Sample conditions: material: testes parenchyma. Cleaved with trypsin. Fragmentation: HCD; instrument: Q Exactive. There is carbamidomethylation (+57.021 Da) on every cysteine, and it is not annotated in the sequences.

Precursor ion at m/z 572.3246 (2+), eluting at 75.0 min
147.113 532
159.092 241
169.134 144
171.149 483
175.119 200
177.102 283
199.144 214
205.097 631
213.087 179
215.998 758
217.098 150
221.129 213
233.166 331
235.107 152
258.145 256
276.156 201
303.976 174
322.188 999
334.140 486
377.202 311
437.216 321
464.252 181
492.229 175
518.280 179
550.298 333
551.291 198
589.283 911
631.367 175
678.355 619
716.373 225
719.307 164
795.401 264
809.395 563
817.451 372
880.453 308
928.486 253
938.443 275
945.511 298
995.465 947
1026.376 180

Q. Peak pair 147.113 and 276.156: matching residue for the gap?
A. Taking the difference yields 129.043, in agreement with glutamate (E), residue mass 129.043.

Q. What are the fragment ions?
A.
147.113: y_1
159.092: W immonium
171.149: a_2
199.144: b_2
258.145: y_2-H2O
276.156: y_2
464.252: y_7-H2O 2+
518.280: y_4
631.367: y_5
817.451: y_6
928.486: y_7-NH3
945.511: y_7

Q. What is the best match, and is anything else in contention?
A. VVQWLLEEK
Chance of being right: 0.99
Likely co-fragmented peptide: FGEMQLDFR (2+, m/z 571.77): y_1 175.119, b_2 205.097, y_2 322.188, b_3 334.140, y_3 437.216, y_4 550.298, y_5 678.355, y_6 809.395, y_7 938.443, y_8 995.465